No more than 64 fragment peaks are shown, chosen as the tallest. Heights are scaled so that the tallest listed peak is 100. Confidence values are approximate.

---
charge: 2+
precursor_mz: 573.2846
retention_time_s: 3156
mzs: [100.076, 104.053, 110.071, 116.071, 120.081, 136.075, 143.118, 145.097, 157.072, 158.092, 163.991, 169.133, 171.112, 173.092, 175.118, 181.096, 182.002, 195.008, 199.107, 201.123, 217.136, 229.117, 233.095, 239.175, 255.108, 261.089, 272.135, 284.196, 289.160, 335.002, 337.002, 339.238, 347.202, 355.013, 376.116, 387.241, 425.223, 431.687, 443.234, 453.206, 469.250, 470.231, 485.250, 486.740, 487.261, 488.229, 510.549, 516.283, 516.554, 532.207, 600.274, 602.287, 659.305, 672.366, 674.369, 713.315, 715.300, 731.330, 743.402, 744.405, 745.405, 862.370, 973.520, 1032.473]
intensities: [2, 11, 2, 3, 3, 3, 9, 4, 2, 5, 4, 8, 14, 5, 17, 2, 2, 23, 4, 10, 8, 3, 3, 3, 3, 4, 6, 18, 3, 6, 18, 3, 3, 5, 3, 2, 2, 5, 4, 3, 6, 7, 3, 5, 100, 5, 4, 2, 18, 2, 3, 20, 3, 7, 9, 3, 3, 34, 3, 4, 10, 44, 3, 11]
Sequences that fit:
1) LGIMEDPTNR (confidence 99%)
Mods: none | Chemical formula: C47H80N14O17S | Calculated mass: 1144.5547 Da | Mass error: -0.0 ppm | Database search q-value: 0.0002 | Source protein: BMA-ENPL-1, isoform b (bma-enpl-1, A0A1P6C609) | Location: 497-506 | Precursor neutral mass: 1144.555 Da
Ion assignments: 104.053 -> imm. M, 143.118 -> a2+, 158.092 -> y1-NH3+, 171.112 -> b2+, 175.118 -> y1+, 181.096 -> internal-PT-H2O, 199.107 -> internal-PT, 233.095 -> internal-ME-CO, 261.089 -> internal-ME, 272.135 -> y2-NH3+, 284.196 -> b3+, 289.160 -> y2+, 376.116 -> internal-MED, 431.687 -> y7++, 469.250 -> y4-H2O+, 470.231 -> y4-NH3+, 487.261 -> y4+, 488.229 -> y8++, 602.287 -> y5+, 659.305 -> b6+, 713.315 -> y6-H2O+, 731.330 -> y6+, 862.370 -> y7+, 1032.473 -> y9+

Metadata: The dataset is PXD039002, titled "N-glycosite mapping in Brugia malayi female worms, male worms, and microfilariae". The specimen is from Brugia malayi. Protease for the digest: trypsin. Tandem mass spectra were obtained on Q Exactive by means of HCD fragmentation.